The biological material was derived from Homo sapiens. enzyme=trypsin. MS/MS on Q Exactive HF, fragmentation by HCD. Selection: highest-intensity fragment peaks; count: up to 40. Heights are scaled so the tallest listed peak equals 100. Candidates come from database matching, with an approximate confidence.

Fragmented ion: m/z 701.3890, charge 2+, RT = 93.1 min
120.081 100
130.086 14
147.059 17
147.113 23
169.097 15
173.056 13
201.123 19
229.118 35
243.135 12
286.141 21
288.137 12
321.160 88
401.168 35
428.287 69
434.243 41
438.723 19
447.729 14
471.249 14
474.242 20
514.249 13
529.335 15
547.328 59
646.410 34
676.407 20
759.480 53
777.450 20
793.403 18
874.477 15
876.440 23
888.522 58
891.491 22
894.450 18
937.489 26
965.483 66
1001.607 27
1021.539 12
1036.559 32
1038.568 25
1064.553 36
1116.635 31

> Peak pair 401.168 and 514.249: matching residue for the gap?
A residue mass of 113.084, that of leucine or isoleucine (L/I), matches the observed gap of 113.081.

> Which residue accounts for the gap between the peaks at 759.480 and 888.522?
With a residue mass of 129.043, glutamate (E) matches the gap of 129.042.

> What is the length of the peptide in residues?
Number of residues: 12.

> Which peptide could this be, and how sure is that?
1) GDLDLELVLLC[+71.0371]K (99%)

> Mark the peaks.
147.113: y1
321.160: y2
434.243: y3
547.328: y4
759.480: y6
888.522: y7
1001.607: y8
1116.635: y9
173.056: b2
286.141: b3
401.168: b4
514.249: b5
130.086: y1-NH3
471.249: int(LDLE)

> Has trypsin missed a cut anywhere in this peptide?
None.